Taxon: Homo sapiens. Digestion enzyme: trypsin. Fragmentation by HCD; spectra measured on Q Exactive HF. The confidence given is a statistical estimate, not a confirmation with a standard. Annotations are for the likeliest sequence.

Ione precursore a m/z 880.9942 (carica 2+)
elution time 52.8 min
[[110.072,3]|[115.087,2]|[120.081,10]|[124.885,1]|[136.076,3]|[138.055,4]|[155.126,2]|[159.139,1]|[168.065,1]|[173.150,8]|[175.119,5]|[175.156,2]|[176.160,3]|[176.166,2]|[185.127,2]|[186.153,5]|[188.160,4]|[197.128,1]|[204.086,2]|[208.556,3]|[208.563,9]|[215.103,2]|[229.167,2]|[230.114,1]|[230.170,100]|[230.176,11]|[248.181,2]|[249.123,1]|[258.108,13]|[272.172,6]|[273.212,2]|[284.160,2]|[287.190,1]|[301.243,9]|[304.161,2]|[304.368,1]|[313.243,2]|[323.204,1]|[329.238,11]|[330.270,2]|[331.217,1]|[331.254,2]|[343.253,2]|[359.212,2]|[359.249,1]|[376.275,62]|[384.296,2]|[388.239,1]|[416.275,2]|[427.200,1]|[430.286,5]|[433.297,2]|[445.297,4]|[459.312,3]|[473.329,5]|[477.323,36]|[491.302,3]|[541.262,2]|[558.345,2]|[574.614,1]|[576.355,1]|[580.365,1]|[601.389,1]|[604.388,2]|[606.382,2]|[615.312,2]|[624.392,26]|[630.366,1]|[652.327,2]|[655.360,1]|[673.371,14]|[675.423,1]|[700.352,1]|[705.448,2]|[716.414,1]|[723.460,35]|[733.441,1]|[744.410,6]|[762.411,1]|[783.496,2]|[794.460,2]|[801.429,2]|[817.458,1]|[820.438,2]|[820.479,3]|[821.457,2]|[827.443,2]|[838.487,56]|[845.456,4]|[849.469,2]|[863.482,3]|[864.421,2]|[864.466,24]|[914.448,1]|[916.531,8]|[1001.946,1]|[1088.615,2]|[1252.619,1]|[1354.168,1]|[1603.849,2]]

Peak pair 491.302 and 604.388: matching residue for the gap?
The spacing comes out at 113.086. That corresponds to leucine or isoleucine (L/I), residue mass 113.084.

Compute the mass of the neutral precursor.
1759.974 Da, the result of (m/z minus 1.00728) times 2.

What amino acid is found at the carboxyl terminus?
Lysine, K.

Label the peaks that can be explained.
ion	m/z
y1 +K[+229.1629]	376.275
y2 +D	491.302
y3 +L	604.388
y4 +A	675.423
y7 +PGS	916.531
y9 +AT	1088.615
b1 +[+229.1629]-V	329.238
b2 +T	430.286
b3 +Q	558.345
b4 +D	673.371
b5 +A	744.410
b6 +T	845.456
y1-17	359.249
b4-18	655.360
b6-18	827.443
a1	301.243
a5	716.414
a6	817.458
int PGSALD	541.262
whole tag	230.170

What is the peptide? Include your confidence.
[+229.1629]-VTQDATPGSALDK[+229.1629]
Posterior probability: 0.99